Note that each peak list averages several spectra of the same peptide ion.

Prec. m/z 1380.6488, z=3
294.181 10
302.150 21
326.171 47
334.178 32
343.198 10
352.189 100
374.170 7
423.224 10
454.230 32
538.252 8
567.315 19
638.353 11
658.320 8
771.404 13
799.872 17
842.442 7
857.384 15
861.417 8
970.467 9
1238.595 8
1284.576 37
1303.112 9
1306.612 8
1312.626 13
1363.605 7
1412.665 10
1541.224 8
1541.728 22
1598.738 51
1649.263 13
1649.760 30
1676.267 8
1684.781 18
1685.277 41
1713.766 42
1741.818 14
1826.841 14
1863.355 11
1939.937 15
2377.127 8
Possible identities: {"GFPIDQLATDSN(+0.98)YLEVC(+57.02)YILLN(+0.98)GEKPTQEQYDEFK": "90%"}
Modified residues: deamidation on N12, carbamidomethylation on C17 and deamidation on N22
Calculated monoisotopic mass: 4138.9245 Da
Protein: Citrate synthase (gltA, P0ABH7)
Residues: 71-105
Protein's organism: Escherichia coli
Order not shown by the fragments: G1-F2, D5-Q6, T9-I19, G23-E24, P26-Y31, F34-K35
Marked peaks: y13 at 1598.738, int(PID) at 326.171, y14 at 1713.766, y28^2 at 1685.277, y10 at 1284.576, int(PIDQ) at 454.230, y27^2 at 1649.760, b3 at 302.150, int(PIDQL) at 567.315, y13^2 at 799.872, y16 at 1939.937, y14^2 at 857.384, y15 at 1826.841, y29^2 at 1741.818, b7 at 771.404, y33^3 at 1312.626, int(PIDQLA) at 638.353, y31^2 at 1863.355, y11 at 1412.665, y2 at 294.181, y3 at 423.224, y16^2 at 970.467, b6 at 658.320, y28-18^2 at 1676.267, y4 at 538.252, b8 at 842.442

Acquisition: The biological material was derived from Escherichia coli. The peptide ions were fragmented by HCD.